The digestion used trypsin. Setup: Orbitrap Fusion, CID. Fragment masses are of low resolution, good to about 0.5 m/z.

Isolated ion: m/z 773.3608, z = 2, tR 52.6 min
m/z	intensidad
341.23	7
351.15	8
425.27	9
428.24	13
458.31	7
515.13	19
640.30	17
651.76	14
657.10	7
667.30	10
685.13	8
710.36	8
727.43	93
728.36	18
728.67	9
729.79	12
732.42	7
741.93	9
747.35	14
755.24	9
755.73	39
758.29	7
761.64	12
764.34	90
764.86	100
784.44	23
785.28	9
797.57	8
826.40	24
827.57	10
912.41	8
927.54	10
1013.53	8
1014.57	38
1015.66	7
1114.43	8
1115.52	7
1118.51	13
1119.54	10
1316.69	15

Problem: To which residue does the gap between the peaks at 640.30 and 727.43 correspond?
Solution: Spacing 87.13 -> serine (S), residue mass 87.03.

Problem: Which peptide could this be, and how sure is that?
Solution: QTSSQSTVSTNFMK, high

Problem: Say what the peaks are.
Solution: 425.27 = y3; 640.30 = y5; 727.43 = y6; 826.40 = y7; 927.54 = y8; 1014.57 = y9; 1316.69 = y12; 710.36 = y6-17; 515.13 = b5-17; 764.86 = parent-18^2+; 728.36 = y6 13C; 827.57 = y7 13C; 1015.66 = y9 13C

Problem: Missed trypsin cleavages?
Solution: None were missed.

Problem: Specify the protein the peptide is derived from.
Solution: Formate/nitrite transporter (AB1Y20_000475, A0AB34K5F7), residues 296 to 309.